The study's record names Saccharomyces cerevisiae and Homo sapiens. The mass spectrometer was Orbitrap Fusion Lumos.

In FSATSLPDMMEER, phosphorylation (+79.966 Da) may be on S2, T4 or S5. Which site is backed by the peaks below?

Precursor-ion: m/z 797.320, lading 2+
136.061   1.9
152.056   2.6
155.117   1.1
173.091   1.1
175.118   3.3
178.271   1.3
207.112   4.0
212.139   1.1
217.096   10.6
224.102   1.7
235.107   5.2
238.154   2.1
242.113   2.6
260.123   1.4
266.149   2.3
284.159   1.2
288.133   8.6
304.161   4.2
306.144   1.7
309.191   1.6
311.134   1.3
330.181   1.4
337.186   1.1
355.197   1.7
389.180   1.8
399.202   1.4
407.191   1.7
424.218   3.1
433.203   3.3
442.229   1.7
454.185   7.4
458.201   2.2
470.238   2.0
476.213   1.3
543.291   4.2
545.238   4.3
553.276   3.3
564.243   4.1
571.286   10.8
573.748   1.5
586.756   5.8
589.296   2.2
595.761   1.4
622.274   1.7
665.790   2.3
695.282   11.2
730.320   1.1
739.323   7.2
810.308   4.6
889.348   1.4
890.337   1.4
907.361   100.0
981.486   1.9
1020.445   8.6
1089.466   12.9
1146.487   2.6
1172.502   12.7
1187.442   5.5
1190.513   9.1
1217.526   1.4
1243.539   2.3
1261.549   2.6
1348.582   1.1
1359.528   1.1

S5 carries the modification: FSATS(ph)LPDMMEER. Fits S5, not T4: b4 at 407.191 and y9 at 1187.442. The site that agrees with b2 at 235.107, b4 at 407.191 and y9 at 1187.442 is S5 and not S2.

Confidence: very strong
Assignments:
  173.091 internal-AT
  175.118 y1
  207.112 a2
  217.096 b2-18
  235.107 b2
  242.113 internal-SAT-18
  260.123 internal-SAT
  288.133 b3-18
  304.161 y2
  306.144 b3
  389.180 b4-18
  407.191 b4
  433.203 y3
  454.185 y7(2+)
  476.213 b5-98
  545.238 y9-98(2+)
  564.243 y4
  589.296 b6-98
  595.761 y10-98(2+)
  695.282 y5
  810.308 y6
  889.348 y7-18
  890.337 y7-17
  907.361 y7
  1020.445 y8
  1089.466 y9-98
  1187.442 y9
  1190.513 y10-98
  1261.549 y11-98
  1348.582 y12-98
  1359.528 y11